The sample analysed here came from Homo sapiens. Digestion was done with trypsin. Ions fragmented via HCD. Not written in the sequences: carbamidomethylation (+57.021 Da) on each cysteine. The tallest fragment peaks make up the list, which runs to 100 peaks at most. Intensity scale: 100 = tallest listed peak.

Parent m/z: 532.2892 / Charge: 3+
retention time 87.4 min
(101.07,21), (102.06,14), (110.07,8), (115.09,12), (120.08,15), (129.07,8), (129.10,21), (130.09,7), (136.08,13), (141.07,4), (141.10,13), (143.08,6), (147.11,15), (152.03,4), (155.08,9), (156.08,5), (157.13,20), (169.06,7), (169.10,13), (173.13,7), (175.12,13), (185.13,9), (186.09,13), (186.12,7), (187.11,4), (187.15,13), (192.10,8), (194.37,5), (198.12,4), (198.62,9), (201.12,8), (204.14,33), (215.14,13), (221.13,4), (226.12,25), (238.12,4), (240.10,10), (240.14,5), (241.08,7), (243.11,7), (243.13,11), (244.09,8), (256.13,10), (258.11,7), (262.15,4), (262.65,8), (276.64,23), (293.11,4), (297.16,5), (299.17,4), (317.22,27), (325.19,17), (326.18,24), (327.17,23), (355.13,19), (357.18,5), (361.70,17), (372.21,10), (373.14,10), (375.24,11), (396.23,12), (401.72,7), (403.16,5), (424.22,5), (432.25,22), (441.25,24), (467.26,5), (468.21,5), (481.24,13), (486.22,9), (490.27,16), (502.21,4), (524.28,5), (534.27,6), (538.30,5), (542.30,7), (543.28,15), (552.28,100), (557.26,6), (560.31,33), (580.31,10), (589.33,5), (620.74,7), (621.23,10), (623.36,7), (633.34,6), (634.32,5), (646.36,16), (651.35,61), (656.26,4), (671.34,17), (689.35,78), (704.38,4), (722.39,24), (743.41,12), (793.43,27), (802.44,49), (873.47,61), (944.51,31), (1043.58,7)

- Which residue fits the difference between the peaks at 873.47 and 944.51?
  It works out to 71.04, which fits alanine (A) (residue mass 71.04).

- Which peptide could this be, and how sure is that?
  1) APASPQVAALEQDLGK	highly likely

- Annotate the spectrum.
  y(1) = 147.11; y(2) = 204.14; y(3) = 317.22; y(4) = 432.25; y(5) = 560.31; y(6) = 689.35; y(7) = 802.44; y(7)^2+ = 401.72; y(8) = 873.47; y(9) = 944.51; y(10) = 1043.58; b(2) = 169.10; b(3) = 240.14; b(4) = 327.17; b(5) = 424.22; b(6) = 552.28; b(7) = 651.35; b(8) = 722.39; b(9) = 793.43; y(1)-18 = 129.10; y(1)-17 = 130.09; y(2)-18 = 186.12; y(2)-17 = 187.11; y(5)-18 = 542.30; y(5)-17 = 543.28; y(6)-18 = 671.34; b(6)-18 = 534.27; b(7)-18 = 633.34; b(7)-17 = 634.32; b(8)-18 = 704.38; a(2) = 141.10; a(4) = 299.17; a(5) = 396.23; a(6) = 524.28; a(7) = 623.36; int(AA-28) = 115.09; int(AA) = 143.08; int(AL-28) = 157.13; int(AL) = 185.13; int(PQ-28) = 198.12; int(LE-28) = 215.14; int(PQ) = 226.12; int(PAS-18) = 238.12; int(EQ-18) = 240.10; int(LE) = 243.13; int(QD) = 244.09; int(PAS) = 256.13; int(EQ) = 258.11; int(PQV) = 325.19; int(EQD-18) = 355.13; int(QDL) = 357.18; int(EQD) = 373.14; int(PQVAA) = 467.26; int(PASPQ) = 481.24; int(LEQD) = 486.22; int(PASPQV) = 580.31; Imm-Q = 101.07; Imm-E = 102.06

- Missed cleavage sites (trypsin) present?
  None present.

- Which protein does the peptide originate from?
  Ankyrin repeat domain-containing protein 35 (ANKRD35, Q8N283), residues 773 to 788.

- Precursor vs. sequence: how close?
  That is an error of +6.0 ppm, since the calculated m/z is 532.2860.